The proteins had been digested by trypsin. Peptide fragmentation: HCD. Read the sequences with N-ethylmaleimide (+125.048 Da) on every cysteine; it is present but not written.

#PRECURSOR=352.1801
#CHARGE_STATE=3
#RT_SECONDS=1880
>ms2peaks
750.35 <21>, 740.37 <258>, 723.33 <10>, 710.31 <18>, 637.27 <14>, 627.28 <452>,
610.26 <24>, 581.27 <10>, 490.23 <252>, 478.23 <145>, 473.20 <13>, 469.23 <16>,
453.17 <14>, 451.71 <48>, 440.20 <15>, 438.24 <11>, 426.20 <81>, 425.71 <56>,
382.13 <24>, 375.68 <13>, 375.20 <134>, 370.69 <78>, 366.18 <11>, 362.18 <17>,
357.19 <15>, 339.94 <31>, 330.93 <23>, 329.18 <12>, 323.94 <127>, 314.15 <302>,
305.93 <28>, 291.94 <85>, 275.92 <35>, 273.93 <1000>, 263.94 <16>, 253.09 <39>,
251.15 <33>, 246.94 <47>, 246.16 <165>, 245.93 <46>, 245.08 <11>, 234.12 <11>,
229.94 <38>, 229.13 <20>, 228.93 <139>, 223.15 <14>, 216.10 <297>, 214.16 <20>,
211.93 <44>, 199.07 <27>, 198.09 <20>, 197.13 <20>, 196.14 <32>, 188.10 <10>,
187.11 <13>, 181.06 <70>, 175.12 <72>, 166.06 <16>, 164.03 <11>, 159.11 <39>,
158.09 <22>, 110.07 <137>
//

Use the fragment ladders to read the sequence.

The precursor at m/z 352.1801, charge 3+, has a neutral mass of 1053.518 Da.

Beginning at water plus a proton (19.018), read the y ions from the C-terminus:
y1 175.12: +156.10 = R
y2 246.16: +71.04 = A
y3 375.20: +129.04 = E
y4 490.23: +115.03 = D
y5 627.28: +137.05 = H
y6 740.37: +113.09 = L/I
Between the last y ion and the whole peptide (MH+): 314.16 = a gap (could be K + W, or Q + W, in either order)

So far the sequence reads <gap 314.16>LHDEAR, with masses in place of the unread parts. I and L are not distinguished.

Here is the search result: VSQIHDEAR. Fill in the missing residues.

- VSQ: calculated 314.159, observed 314.16
Peptide mass: 1053.520 Da (calculated).

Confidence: near certain
Ion assignments: [(175.12, "y1"), (246.16, "y2"), (375.20, "y3"), (188.10, "y3^2+"), (490.23, "y4"), (627.28, "y5"), (314.15, "y5^2+"), (740.37, "y6"), (370.69, "y6^2+"), (478.23, "y8^2+"), (187.11, "b2"), (158.09, "y1-17"), (229.13, "y2-17"), (357.19, "y3-18"), (473.20, "y4-17"), (610.26, "y5-17"), (425.71, "y7-18^2+"), (426.20, "y7-17^2+"), (469.23, "y8-18^2+"), (159.11, "a2"), (198.09, "internal-SQ-18"), (216.10, "internal-SQ"), (223.15, "internal-IH-28"), (245.08, "internal-DE"), (251.15, "internal-IH"), (253.09, "internal-HD"), (329.18, "internal-SQI"), (366.18, "internal-IHD"), (382.13, "internal-HDE"), (453.17, "internal-HDEA"), (110.07, "immonium H")]